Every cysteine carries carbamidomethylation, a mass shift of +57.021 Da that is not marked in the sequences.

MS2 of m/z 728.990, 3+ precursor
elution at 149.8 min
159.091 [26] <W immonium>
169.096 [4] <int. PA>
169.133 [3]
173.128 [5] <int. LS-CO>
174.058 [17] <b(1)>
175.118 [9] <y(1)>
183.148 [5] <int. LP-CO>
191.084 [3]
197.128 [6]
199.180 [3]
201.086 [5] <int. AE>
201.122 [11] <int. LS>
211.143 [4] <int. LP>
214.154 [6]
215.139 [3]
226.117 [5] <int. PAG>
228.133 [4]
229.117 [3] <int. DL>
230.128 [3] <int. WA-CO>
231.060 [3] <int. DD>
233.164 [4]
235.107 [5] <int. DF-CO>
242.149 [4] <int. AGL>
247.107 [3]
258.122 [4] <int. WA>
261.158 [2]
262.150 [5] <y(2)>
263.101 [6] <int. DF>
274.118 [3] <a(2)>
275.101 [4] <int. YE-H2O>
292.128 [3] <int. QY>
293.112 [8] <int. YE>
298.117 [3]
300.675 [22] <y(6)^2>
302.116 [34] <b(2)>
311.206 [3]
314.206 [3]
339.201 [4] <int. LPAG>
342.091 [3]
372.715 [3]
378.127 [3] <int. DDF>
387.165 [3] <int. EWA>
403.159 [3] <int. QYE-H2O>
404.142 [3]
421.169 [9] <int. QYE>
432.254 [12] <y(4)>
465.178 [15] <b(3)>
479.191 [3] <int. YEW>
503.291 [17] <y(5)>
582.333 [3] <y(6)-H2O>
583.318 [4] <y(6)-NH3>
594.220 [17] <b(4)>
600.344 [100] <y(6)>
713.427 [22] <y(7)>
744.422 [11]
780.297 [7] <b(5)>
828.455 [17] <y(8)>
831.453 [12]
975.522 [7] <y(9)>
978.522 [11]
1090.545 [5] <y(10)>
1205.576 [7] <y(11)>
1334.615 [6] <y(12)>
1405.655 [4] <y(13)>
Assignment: (+42.01)-MQYEWAEDDFDLPAGLSR
How sure: 99%
Not ruled out: none found
Elemental formula: C97H137N23O33S; Theoretical neutral mass: 2183.9470 Da; Intensity explained: 84%; Bond coverage: 16 of 17; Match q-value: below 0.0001; Measured neutral mass: 2183.948 Da

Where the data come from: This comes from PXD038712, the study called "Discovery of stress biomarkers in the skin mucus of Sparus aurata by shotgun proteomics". The sample derives from Sparus aurata. Sample conditions: material: skin mucus; treatment: hypoxia. Digestion enzyme: trypsin. Mass spectrometer used: Q Exactive.